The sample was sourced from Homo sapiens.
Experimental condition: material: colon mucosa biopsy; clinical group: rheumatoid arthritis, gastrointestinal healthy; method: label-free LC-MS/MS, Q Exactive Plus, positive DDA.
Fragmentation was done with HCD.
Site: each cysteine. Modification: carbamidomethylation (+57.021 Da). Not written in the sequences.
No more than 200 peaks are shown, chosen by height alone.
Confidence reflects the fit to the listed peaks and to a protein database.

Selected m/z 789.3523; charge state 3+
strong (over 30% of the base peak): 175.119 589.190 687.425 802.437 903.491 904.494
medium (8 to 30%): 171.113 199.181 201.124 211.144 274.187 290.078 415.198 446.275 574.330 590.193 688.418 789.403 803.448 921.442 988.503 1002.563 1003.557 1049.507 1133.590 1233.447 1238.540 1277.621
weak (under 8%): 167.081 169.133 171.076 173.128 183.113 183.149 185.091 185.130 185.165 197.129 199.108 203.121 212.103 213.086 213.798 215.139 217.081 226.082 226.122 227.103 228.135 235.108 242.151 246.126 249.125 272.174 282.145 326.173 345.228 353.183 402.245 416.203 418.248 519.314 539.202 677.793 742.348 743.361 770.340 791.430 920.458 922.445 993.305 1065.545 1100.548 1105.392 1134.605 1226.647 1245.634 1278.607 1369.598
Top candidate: [+43.0058]-NGDVCQDCIQMVTDIQTAVR - good
Modified residues: carbamylation on the N-terminus; Chemical formula: C93H156N30O36S3; Theoretical neutral mass: 2365.0461 Da; Share of listed intensity explained: 49%; Backbone bonds with an ion: 11 of 19; Source protein: Prosaposin (PSAP, P07602); Taxon: Homo sapiens; Neutral mass: 2365.035 Da; Order not shown by the fragments: N1-I9
Peaks accounted for: 175.119 y1 +R; 274.187 y2 +V; 345.228 y3 +A; 446.275 y4 +T; 574.330 y5 +Q; 687.425 y6 +I; 802.437 y7 +D; 903.491 y8 +T; 1002.563 y9 +V; 1133.590 y10 +M; 1105.392 b9; 1233.447 b10 +Q; 171.113 internal-AV; 173.128 internal-VT-CO; 183.113 internal-VT-H2O; 201.124 internal-VT; 217.081 internal-TD; 242.151 internal-IQ; 904.494 y8 13C; 1003.557 y9 13C